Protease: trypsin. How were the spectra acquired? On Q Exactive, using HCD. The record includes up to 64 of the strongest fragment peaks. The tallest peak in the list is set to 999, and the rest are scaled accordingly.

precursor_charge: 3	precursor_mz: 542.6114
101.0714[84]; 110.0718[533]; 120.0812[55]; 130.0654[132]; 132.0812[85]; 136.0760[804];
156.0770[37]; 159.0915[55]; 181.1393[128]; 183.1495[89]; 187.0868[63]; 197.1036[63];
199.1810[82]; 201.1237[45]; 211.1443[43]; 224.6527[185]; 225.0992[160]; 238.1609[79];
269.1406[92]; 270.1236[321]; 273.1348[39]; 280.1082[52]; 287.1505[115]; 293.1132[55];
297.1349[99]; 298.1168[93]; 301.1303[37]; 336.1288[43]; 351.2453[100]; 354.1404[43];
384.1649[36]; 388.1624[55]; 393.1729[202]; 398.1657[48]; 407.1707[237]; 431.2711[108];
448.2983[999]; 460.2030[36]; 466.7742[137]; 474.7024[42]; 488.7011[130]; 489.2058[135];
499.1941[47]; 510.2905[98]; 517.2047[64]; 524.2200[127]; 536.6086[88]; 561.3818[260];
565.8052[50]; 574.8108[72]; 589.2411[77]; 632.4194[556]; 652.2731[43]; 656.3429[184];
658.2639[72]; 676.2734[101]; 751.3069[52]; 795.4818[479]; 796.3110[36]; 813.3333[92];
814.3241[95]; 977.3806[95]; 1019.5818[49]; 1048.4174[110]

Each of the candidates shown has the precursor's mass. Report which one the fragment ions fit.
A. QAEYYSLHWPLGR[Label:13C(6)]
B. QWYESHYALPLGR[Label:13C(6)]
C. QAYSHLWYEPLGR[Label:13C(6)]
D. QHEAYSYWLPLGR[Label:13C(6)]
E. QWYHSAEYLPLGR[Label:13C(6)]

Select B (QWYESHYALPLGR[Label:13C(6)]). The counts of b and y ions that match are 5 for A, 13 for B, 5 for C, 6 for D and 8 for E.

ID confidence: near certain
Annotated peaks: 101.0714 a1, 110.0718 imm H, 136.0760 imm Y, 159.0915 imm W, 181.1393 y1, 183.1495 int. LP-CO, 197.1036 int. SH-CO, 211.1443 int. LP, 224.6527 y4^2+, 225.0992 int. SH, 238.1609 y2, 273.1348 int. HY-CO, 287.1505 a2, 293.1132 int. YE, 297.1349 b2-H2O, 298.1168 b2-NH3, 301.1303 int. HY, 336.1288 int. ESH-H2O, 351.2453 y3, 354.1404 int. ESH, 388.1624 int. SHY, 407.1707 b6-H2O^2+, 431.2711 y4-NH3, 448.2983 y4, 460.2030 b3-H2O, 466.7742 y8^2+, 488.7011 b7-H2O^2+, 489.2058 b7-H2O^2+ isotope, 510.2905 y9^2+, 517.2047 int. YESH, 524.2200 b8-H2O^2+, 536.6086 p-H2O^3+, 561.3818 y5, 565.8052 y10-H2O^2+, 574.8108 y10^2+, 589.2411 b4-H2O, 632.4194 y6, 656.3429 y11^2+, 676.2734 b5-H2O, 795.4818 y7, 813.3333 b6-H2O, 814.3241 b6-NH3, 977.3806 b7-NH3, 1019.5818 y9, 1048.4174 b8-NH3